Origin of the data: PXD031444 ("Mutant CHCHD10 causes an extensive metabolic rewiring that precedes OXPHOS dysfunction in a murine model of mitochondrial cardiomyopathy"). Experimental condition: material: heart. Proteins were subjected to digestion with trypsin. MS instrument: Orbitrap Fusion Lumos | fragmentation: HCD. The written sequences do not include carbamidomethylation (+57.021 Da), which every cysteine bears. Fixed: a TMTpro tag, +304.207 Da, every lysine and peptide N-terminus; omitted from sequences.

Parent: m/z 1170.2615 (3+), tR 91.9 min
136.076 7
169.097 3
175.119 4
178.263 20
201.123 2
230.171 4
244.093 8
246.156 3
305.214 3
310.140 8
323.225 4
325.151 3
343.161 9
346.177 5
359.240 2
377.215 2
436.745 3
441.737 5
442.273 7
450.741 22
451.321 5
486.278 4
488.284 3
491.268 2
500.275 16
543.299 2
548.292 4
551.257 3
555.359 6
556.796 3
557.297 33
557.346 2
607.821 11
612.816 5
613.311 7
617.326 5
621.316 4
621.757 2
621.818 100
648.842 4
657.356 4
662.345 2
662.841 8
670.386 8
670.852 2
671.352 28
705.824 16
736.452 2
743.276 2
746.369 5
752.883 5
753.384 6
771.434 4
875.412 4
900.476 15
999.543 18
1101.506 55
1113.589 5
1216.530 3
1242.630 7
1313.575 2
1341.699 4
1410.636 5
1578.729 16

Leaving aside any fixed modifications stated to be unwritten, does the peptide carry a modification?
No.

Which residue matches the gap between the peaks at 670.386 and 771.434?
The two peaks differ by 101.048; this matches threonine (T), residue mass 101.048.

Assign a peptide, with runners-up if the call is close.
HLDTEVNEVYISLLPAPPDPEEEEEIAR [near certain]

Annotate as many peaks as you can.
175.119 -> y_1 +R; 246.156 -> y_2 +A; 359.240 -> y_3 +I; 488.284 -> y_4 +E; 617.326 -> y_5 +E; 746.369 -> y_6 +E; 875.412 -> y_7 +E; 1101.506 -> y_9 +PE; 551.257 -> y_9^2; 1216.530 -> y_10 +D; 1313.575 -> y_11 +P; 1410.636 -> y_12 +P; 705.824 -> y_12^2; 1578.729 -> y_14 +PA; 442.273 -> b_1 +H; 555.359 -> b_2 +L; 670.386 -> b_3 +D; 771.434 -> b_4 +T; 900.476 -> b_5 +E; 450.741 -> b_5^2; 999.543 -> b_6 +V; 500.275 -> b_6^2; 1113.589 -> b_7 +N; 557.297 -> b_7^2; 1242.630 -> b_8 +E; 621.818 -> b_8^2; 1341.699 -> b_9 +V; 671.352 -> b_9^2; 752.883 -> b_10^2 +Y; 377.215 -> b_4-18^2; 441.737 -> b_5-18^2; 491.268 -> b_6-18^2; 548.292 -> b_7-18^2; 612.816 -> b_8-18^2; 613.311 -> b_8-17^2; 662.345 -> b_9-18^2; 662.841 -> b_9-17^2; 169.097 -> internal PA; 201.123 -> internal IS; 244.093 -> internal NE; 310.140 -> internal PPD; 325.151 -> internal EVN-18; 343.161 -> internal EVN; 743.276 -> internal PEEEEE; 136.076 -> imm Y; 305.214 -> cleaved tag; 753.384 -> b_10^2 M+1